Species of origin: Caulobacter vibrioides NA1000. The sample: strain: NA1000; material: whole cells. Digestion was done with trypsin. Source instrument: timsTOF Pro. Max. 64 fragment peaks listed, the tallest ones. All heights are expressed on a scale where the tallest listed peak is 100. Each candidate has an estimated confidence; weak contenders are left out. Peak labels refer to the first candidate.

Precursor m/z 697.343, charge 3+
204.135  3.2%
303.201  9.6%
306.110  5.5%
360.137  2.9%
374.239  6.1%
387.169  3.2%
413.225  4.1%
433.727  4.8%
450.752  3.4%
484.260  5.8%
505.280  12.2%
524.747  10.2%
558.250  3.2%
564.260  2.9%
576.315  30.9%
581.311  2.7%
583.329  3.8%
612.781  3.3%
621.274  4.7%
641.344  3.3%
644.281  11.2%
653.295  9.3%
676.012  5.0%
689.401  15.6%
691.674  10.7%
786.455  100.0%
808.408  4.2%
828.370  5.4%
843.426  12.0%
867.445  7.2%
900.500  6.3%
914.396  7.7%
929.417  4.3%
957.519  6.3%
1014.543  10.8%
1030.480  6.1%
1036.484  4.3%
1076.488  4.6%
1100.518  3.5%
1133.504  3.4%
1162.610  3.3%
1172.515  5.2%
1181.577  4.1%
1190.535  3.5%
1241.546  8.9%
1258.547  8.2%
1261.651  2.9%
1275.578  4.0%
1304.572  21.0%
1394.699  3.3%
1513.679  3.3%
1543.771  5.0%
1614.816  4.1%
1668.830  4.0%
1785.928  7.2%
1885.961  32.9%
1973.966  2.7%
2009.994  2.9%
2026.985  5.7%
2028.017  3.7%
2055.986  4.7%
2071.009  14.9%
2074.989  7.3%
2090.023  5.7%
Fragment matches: [(204.14, "y2"), (303.20, "y3"), (306.11, "b3"), (374.24, "y4"), (387.17, "b4-H2O"), (413.23, "int(PLAM)"), (450.75, "y9^2"), (484.26, "int(PLAMA)"), (505.28, "y5"), (558.25, "b12-H2O^2"), (576.32, "y6"), (581.31, "y12^2"), (583.33, "int(PLAMAV)"), (644.28, "b14-NH3^2"), (676.01, "parent-CH4SO^3"), (689.40, "y7"), (691.67, "parent-NH3^3"), (786.46, "y8"), (828.37, "b9"), (843.43, "y18^2"), (900.50, "y9"), (929.42, "b10"), (957.52, "y10"), (1014.54, "y11"), (1076.49, "b11"), (1133.50, "b12"), (1172.52, "b13-H2O"), (1190.54, "b13"), (1304.57, "b14"), (1543.77, "y16"), (1614.82, "y17"), (1668.83, "y18-NH3"), (1885.96, "y20"), (2090.02, "parent")]
Peptide call: GM[Oxidation]TVAAHGSTFGGNPLAMAVGK
Confidence in the match: very strong
Molecular formula: C89H144N26O28S2
Matched intensity: 70%
Backbone bonds with an ion: 17 of 21
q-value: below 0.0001
Protein: Acetylornithine aminotransferase 2 (argD2, Q9A652)